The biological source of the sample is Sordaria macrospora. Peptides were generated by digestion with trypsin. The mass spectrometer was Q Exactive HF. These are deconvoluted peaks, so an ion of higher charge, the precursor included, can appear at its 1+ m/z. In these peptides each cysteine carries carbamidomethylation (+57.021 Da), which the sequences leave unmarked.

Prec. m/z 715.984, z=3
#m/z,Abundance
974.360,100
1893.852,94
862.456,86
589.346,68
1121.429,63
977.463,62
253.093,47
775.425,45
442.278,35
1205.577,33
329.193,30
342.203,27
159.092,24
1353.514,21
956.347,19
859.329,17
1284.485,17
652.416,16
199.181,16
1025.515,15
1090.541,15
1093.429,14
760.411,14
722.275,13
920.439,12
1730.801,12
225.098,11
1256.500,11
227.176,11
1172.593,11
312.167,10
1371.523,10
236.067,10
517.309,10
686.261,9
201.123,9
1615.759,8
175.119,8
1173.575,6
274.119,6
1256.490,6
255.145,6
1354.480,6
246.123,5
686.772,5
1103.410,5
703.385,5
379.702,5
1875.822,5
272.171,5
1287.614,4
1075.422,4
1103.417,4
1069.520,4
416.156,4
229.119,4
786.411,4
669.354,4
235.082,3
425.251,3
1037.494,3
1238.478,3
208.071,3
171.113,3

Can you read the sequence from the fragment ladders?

The neutral mass is 2144.930 Da for the 3+ precursor at m/z 715.984.

y fragments, read from the C-terminus, starting with one water and one proton (19.018):
y1 175.119: +156.101 = R
y2 272.171: +97.052 = P
y3 329.193: +57.022 = G
y4 442.278: +113.085 = L/I
y5 589.346: +147.068 = F
y6 775.425: +186.079 = W
y7 862.456: +87.031 = S
y8 1025.515: +163.059 = Y
y9 1172.593: +147.078 = F
y10 1287.614: +115.021 = D
y? 1615.759: +328.145 = a gap that this step does not resolve
y? 1730.801: +115.042 = D
y? 1893.852: +163.051 = Y
Subtracting the last y ion from MH+: 252.09 = maybe D + H; order not shown

The b ladder begins at 1.007 (a proton) and is read from the N-terminus:
b2 253.093: +252.086 = maybe D + H; order not shown
b3 416.156: +163.063 = Y
b? 859.329: +443.173 = a gap that this step does not resolve
b? 974.360: +115.031 = D
b? 1121.429: +147.069 = F
b? 1284.485: +163.056 = Y
b? 1371.523: +87.038 = S

Partial sequence: <gap 252.086>YD<gap 328.145>DFYSWFLGPR. Mass does not tell L from I, so L stands for either.

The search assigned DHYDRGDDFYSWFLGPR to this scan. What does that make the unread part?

Gap 252.086 -> DH (252.086)
Gap 328.145 -> RGD (328.150)
Its calculated mass is 2144.934 Da, and the precursor gives 2144.930.

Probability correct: 99%
Peak assignments: {"159.092": "Imm-W", "171.113": "int LG", "175.119": "y1", "225.098": "a2", "235.082": "b2-H2O", "246.123": "int SW-CO", "253.093": "b2", "255.145": "y2-NH3", "272.171": "y2", "274.119": "int SW", "312.167": "y3-NH3", "329.193": "y3", "379.702": "y6-NH3(2+)", "416.156": "b3", "425.251": "y4-NH3", "442.278": "y4", "589.346": "y5", "686.261": "b11(2+)", "775.425": "y6", "859.329": "b7", "862.456": "y7", "956.347": "b8-H2O", "974.360": "b8", "1025.515": "y8", "1093.429": "a9", "1103.417": "b9-H2O", "1121.429": "b9", "1172.593": "y9", "1256.500": "a10", "1284.485": "b10", "1287.614": "y10", "1353.514": "b11-H2O", "1371.523": "b11", "1615.759": "y13", "1730.801": "y14", "1893.852": "y15"}